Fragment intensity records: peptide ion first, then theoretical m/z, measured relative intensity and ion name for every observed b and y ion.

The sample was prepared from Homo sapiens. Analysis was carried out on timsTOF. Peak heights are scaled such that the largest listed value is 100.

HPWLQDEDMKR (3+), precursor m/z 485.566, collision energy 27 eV
235.119 : 100% (b2)
303.214 : 33% (y2)
421.198 : 56% (b3)
434.254 : 38% (y3)
517.750 : 60% (y8^2)
534.282 : 46% (b4)
549.281 : 23% (y4)
610.790 : 72% (y9^2)
640.790 : 47% (b10^2)
659.316 : 56% (y10^2)
662.341 : 47% (b5)
678.324 : 27% (y5)
777.368 : 33% (b6)
793.351 : 46% (y6)
906.410 : 16% (b7)
921.409 : 21% (y7)
1021.437 : 29% (b8)
1034.494 : 23% (y8)
1220.573 : 12% (y9)

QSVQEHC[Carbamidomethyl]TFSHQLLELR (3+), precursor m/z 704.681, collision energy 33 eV
288.203 : 49% (y2)
417.246 : 74% (y3)
454.769 : 100% (y7^2)
498.285 : 76% (y8^2)
530.330 : 71% (y4)
643.414 : 44% (y5)
671.286 : 62% (b11^2)
702.359 : 50% (y11^2)
770.888 : 69% (y12^2)
771.472 : 78% (y6)
791.857 : 35% (b13^2)
835.409 : 72% (y13^2)
899.439 : 61% (y14^2)
908.531 : 27% (y7)
912.920 : 71% (b15^2)
948.973 : 23% (y15^2)
992.489 : 68% (y16^2)
995.563 : 35% (y8)
1142.632 : 31% (y9)
1204.505 : 26% (b10)
1243.679 : 24% (y10)

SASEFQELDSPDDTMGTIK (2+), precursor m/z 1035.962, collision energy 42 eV
375.151 : 100% (b4)
522.219 : 72% (b5)
650.278 : 85% (b6)
650.354 : 50% (y6)
765.381 : 51% (y7)
779.321 : 52% (b7)
892.405 : 48% (b8)
977.461 : 48% (y9)
1007.432 : 34% (b9)
1064.493 : 46% (y10)
1094.464 : 47% (b10)
1179.520 : 40% (y11)
1292.604 : 46% (y12)
1421.646 : 35% (y13)

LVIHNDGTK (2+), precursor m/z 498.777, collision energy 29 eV
213.160 : 54% (b2)
420.209 : 100% (y4)
463.303 : 79% (b4)
534.252 : 76% (y5)
671.311 : 94% (y6)
692.373 : 51% (b6)
749.394 : 34% (b7)
784.395 : 57% (y7)
850.442 : 23% (b8)
883.463 : 34% (y8)

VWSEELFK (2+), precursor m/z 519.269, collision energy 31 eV
286.155 : 9% (b2)
294.181 : 26% (y2)
373.187 : 17% (b3)
407.265 : 22% (y3)
536.308 : 40% (y4)
665.350 : 20% (y5)
744.356 : 17% (b6)
752.383 : 100% (y6)
891.425 : 17% (b7)
938.462 : 31% (y7)